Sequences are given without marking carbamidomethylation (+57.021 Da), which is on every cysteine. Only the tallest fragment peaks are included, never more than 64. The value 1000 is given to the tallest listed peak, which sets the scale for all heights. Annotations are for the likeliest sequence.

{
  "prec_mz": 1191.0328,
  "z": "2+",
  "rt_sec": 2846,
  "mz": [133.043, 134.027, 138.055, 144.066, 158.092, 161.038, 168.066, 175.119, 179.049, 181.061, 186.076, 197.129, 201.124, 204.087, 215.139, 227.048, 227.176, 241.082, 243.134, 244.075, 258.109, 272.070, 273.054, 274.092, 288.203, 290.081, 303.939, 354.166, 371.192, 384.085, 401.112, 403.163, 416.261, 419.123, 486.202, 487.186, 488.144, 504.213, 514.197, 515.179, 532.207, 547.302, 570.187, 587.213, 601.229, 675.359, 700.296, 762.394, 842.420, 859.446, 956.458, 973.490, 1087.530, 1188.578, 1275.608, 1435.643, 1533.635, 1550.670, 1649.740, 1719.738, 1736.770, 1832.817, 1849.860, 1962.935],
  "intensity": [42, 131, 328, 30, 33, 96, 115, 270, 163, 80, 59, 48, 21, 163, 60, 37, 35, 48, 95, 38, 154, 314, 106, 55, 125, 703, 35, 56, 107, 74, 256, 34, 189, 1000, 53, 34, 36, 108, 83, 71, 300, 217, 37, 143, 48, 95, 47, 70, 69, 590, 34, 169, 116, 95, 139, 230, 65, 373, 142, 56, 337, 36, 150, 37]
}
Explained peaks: y1 +R at 175.119, y2 +L at 288.203, y3 +Q at 416.261, y4 +M at 547.302, y5 +Q at 675.359, y6 +S at 762.394, y7 +P at 859.446, y8 +N at 973.490, y9 +N at 1087.530, y10 +T at 1188.578, y11 +S at 1275.608, y12 +C at 1435.643, y13 +D at 1550.670, y14 +V at 1649.740, y15 +S at 1736.770, y16 +L at 1849.860, y17 +I at 1962.935, b2 +CQ[+0.9840] at 290.081, b3 +E at 419.123, b4 +I at 532.207, y1-NH3 at 158.092, y7-NH3 at 842.420, y8-NH3 at 956.458, y13-NH3 at 1533.635, y15-NH3 at 1719.738, y16-NH3 at 1832.817, b2-H2O at 272.070, b2-NH3 at 273.054, b3-H2O at 401.112, b4-H2O at 514.197, b4-NH3 at 515.179, a1 at 133.043, a4 at 504.213, int LS at 201.124, int EI-CO at 215.139, int IL at 227.176, int EI at 243.134
Matches:
1) CQ[+0.9840]EILSVDCSTNNPSQMQLR 99%
Mods: deamidation on Q2
Error: +2.2 ppm
Share of listed intensity explained: 75%
Cleavages seen: 18 of 19
Protein: Clusterin (CLU, Q29482)
Protein's organism: Equus caballus
Residues the ladder does not order: C1-Q2

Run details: The sample analysed here came from Equus caballus. Recorded for this sample: material: synovial fluid; health: osteochondrosis; extract: ProteoMiner low-abundance protein enrichment, on-bead tryptic digest. Digestion protease: trypsin. The measurements were made on Q Exactive.